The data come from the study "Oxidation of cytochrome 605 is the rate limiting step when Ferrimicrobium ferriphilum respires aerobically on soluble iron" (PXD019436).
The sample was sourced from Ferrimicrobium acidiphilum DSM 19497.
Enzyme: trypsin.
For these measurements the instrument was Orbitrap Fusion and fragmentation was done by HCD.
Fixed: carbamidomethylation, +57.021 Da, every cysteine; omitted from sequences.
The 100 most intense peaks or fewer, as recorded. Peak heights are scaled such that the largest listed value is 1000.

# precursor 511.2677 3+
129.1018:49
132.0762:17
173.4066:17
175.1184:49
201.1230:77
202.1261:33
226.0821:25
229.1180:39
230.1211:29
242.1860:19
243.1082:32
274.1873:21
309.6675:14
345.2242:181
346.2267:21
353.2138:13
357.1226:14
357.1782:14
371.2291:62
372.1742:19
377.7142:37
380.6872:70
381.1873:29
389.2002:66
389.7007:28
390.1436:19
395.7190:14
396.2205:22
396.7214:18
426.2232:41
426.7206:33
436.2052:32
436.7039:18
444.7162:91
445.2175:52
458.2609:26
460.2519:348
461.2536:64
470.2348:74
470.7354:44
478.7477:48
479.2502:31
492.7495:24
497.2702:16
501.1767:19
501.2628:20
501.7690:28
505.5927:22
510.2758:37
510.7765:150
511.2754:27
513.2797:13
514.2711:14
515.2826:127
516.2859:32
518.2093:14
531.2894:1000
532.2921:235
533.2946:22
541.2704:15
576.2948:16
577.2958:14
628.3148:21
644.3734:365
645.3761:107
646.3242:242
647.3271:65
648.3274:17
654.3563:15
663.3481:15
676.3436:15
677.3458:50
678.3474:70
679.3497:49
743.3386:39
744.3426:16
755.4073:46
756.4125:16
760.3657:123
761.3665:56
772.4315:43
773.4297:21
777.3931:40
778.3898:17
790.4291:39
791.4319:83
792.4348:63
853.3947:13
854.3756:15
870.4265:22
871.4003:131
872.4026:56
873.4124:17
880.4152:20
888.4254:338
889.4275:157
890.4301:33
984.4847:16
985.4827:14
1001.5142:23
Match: KLESGMNQLADAVR, firm, 99%
Mods: none; Chemical formula: C63H110N20O22S; Intensity explained: 74%; Cleavages seen: 12 of 13; Organism: Ferrimicrobium acidiphilum; Precursor neutral mass: 1530.781 Da; Residues the ladder does not order: K1-L2
Labelled peaks: 175.12 (y1) | 242.19 (b2) | 243.11 (int(NQ)) | 274.19 (y2) | 345.22 (y3) | 346.23 (y3 M+1) | 357.18 (int(ADAV)) | 371.23 (b3) | 372.17 (b7-NH3^2) | 377.71 (y7-H2O^2) | 380.69 (b7^2) | 381.19 (b7^2 M+1) | 390.14 (int(SGMN)) | 436.21 (b8-NH3^2) | 436.70 (b8-NH3^2 M+1) | 444.72 (b8^2) | 445.22 (b8^2 M+1) | 458.26 (b4) | 460.25 (y4) | 461.25 (y4 M+1) | 492.75 (b9-NH3^2) | 497.27 (b5-H2O) | 501.26 (b9^2) | 505.59 (p-NH3^3) | 513.28 (y5-H2O) | 515.28 (b5) | 516.29 (b5 M+1) | 531.29 (y5) | 532.29 (y5 M+1) | 533.29 (y5 M+2) | 628.31 (b6-H2O) | 644.37 (y6) | 645.38 (y6 M+1) | 646.32 (b6) | 647.33 (b6 M+1) | 648.33 (b6 M+2) | 743.34 (b7-NH3) | 744.34 (b7-NH3 M+1) | 755.41 (y7-NH3) | 756.41 (y7-NH3 M+1) | 760.37 (b7) | 761.37 (b7 M+1) | 772.43 (y7) | 773.43 (y7 M+1) | 871.40 (b8-NH3) | 872.40 (b8-NH3 M+1) | 873.41 (b8-NH3 M+2) | 888.43 (b8) | 889.43 (b8 M+1) | 890.43 (b8 M+2) | 984.48 (b9-NH3) | 985.48 (b9-NH3 M+1) | 1001.51 (b9)